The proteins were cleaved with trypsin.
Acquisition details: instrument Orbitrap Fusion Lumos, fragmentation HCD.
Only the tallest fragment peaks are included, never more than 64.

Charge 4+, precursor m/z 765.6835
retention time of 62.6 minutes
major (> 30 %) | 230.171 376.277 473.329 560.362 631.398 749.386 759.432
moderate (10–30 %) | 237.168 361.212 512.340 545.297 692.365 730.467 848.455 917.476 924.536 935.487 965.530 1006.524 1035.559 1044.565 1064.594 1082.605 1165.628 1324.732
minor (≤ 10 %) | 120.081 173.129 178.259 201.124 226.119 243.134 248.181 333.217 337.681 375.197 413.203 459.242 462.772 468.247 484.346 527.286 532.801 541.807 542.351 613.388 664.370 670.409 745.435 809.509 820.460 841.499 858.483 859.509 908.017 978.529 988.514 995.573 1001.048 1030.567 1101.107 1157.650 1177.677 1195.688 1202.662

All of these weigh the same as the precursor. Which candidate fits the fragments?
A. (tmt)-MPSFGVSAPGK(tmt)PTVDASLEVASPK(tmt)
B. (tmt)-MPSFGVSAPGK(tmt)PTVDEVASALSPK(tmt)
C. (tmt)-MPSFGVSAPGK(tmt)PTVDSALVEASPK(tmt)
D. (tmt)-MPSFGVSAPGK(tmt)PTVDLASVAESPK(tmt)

Answer: A

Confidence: confident
Labelled peaks: F immonium (120.081); int TV-CO (173.129); int TV (201.124); int APG (226.119); intact tag (230.171); y2++ (237.168); int LE (243.134); a1+ (333.217); b1+ (361.212); y1+ (376.277); int PTVD (413.203); y2+ (473.329); int PGK(tmt) (512.340); b3-H2O+ (527.286); y3-H2O+ (542.351); b3+ (545.297); y3+ (560.362); y4-H2O+ (613.388); y4+ (631.398); y11-NH3++ (664.370); b4+ (692.365); y5+ (730.467); b5+ (749.386); b11++ (759.432); int PGK(tmt)PTV (809.509); a6+ (820.460); y6-H2O+ (841.499); b6+ (848.455); b13++ (858.483); y6+ (859.509); b14++ (908.017); b7-H2O+ (917.476); b7+ (935.487); b15++ (965.530); a8+ (978.529); b8-H2O+ (988.514); b16++ (1001.048); b8+ (1006.524); b17-H2O++ (1035.559); b17++ (1044.565); b18++ (1101.107); b19++ (1165.628)